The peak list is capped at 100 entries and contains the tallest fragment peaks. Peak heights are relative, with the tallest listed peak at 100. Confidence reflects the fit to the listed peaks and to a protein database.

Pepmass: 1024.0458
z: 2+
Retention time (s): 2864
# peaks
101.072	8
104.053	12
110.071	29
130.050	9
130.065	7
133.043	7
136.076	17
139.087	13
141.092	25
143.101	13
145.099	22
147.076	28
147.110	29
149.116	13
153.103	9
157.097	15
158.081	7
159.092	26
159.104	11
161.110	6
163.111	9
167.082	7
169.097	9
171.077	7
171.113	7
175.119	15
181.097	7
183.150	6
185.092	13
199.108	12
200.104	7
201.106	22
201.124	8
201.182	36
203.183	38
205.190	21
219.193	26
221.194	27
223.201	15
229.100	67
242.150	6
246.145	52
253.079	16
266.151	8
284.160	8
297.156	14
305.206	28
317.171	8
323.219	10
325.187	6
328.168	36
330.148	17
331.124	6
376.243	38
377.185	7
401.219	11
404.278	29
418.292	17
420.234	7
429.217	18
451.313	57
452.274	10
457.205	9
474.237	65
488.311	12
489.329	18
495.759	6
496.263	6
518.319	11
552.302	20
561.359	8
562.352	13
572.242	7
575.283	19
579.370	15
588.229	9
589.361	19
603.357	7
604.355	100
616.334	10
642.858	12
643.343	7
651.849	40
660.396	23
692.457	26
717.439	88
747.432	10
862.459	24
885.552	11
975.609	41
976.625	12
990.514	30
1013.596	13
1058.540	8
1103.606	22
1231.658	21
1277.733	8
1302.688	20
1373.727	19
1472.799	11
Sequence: (itraq8)-VNAASDQLQAAVTPMVQ
Est. probability: 99%
Modified residues: an iTRAQ 8-plex tag on the N-terminus | Elemental formula: C80[13C]7H147N24[15N]O29S | Precursor mass error: +2.3 ppm | Matched intensity: 29% | Bond coverage: 16 of 16 | Source protein: Vinculin (C7M84_023676, A0A423U364) | Position in protein: 107-123 | Taxon: Penaeus vannamei | Measured neutral mass: 2046.077 Da | Residues the ladder does not order: none
Marked peaks: 147.076 is y1, 246.145 is y2, 377.185 is y3, 474.237 is y4, 575.283 is y5, 404.278 is b1, 518.319 is b2, 589.361 is b3, 660.396 is b4, 747.432 is b5, 862.459 is b6, 990.514 is b7, 1103.606 is b8, 1231.658 is b9, 1302.688 is b10, 1373.727 is b11, 1472.799 is b12, 130.050 is y1-NH3, 457.205 is y4-NH3, 561.359 is a3, 242.150 is internal AAV, 328.168 is internal PMV, 330.148 is internal TPM, 331.124 is internal SDQ, 429.217 is internal VTPM, 101.072 is immonium Q, 104.053 is immonium M

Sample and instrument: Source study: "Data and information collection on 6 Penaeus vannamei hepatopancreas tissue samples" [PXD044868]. Sampled organism(s): Penaeus vannamei. The digest was prepared with trypsin. Note that the instrument was Q Exactive HF.